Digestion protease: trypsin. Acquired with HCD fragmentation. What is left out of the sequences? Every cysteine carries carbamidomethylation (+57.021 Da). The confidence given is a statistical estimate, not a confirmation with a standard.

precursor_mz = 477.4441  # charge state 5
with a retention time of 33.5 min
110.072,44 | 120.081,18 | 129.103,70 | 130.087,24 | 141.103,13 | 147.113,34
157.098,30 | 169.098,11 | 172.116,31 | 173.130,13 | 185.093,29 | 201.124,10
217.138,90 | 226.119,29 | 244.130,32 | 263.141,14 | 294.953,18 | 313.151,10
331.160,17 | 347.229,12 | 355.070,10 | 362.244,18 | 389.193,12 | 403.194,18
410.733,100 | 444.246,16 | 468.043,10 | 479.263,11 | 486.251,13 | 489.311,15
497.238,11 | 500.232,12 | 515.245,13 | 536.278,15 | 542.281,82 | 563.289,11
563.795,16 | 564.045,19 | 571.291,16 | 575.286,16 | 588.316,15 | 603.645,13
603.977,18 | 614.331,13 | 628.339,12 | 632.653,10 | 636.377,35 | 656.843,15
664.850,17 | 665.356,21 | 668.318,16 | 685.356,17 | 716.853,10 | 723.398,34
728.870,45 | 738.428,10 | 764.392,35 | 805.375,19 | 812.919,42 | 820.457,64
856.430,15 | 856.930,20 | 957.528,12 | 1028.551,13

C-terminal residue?
The residue is lysine (K).

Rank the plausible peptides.
MLDKSPSPASGHFAHPSFAASLK [confident, 99%]

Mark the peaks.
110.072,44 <imm(H)> | 120.081,18 <imm(F)> | 129.103,70 <y1-H2O+> | 130.087,24 <y1-NH3+> | 141.103,13 <internal PA-CO> | 147.113,34 <y1+>
157.098,30 <internal SP-CO> | 169.098,11 <internal PA> | 172.116,31 <?> | 173.130,13 <?> | 185.093,29 <internal SP> | 201.124,10 <y4-NH3++>
217.138,90 <a2+> | 226.119,29 <?> | 244.130,32 <internal DK> | 263.141,14 <?> | 294.953,18 <?> | 313.151,10 <internal PASG>
331.160,17 <internal DKS> | 347.229,12 <y3+> | 355.070,10 <?> | 362.244,18 <?> | 389.193,12 <?> | 403.194,18 <?>
410.733,100 <y8++> | 444.246,16 <internal LDKS> | 468.043,10 <?> | 479.263,11 <y9++> | 486.251,13 <y14+++> | 489.311,15 <y5+>
497.238,11 <internal PSPASG> | 500.232,12 <?> | 515.245,13 <?> | 536.278,15 <?> | 542.281,82 <y16+++> | 563.289,11 <?>
563.795,16 <?> | 564.045,19 <?> | 571.291,16 <y17+++> | 575.286,16 <b5+> | 588.316,15 <y11++> | 603.645,13 <y18+++>
603.977,18 <y18+++ isotope> | 614.331,13 <?> | 628.339,12 <?> | 632.653,10 <y19+++> | 636.377,35 <y6+> | 656.843,15 <y12++>
664.850,17 <?> | 665.356,21 <?> | 668.318,16 <?> | 685.356,17 <y13++> | 716.853,10 <?> | 723.398,34 <y7+>
728.870,45 <y14++> | 738.428,10 <?> | 764.392,35 <y15++> | 805.375,19 <?> | 812.919,42 <y16++> | 820.457,64 <y8+>
856.430,15 <b8+> | 856.930,20 <?> | 957.528,12 <y9+> | 1028.551,13 <y10+>

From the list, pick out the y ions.
y1, y3, y5, y6, y7, y8, y9, y10, y11, y12, y13, y14, y15, y16, y17, y18 and y19.

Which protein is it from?
Dapper homolog 2 (DACT2, Q5SW24), residues 466 to 488.

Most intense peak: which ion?
The ion y8++ gives the peak at m/z 410.733; it corresponds to the last 8 residues (PSFAASLK), charge 2+.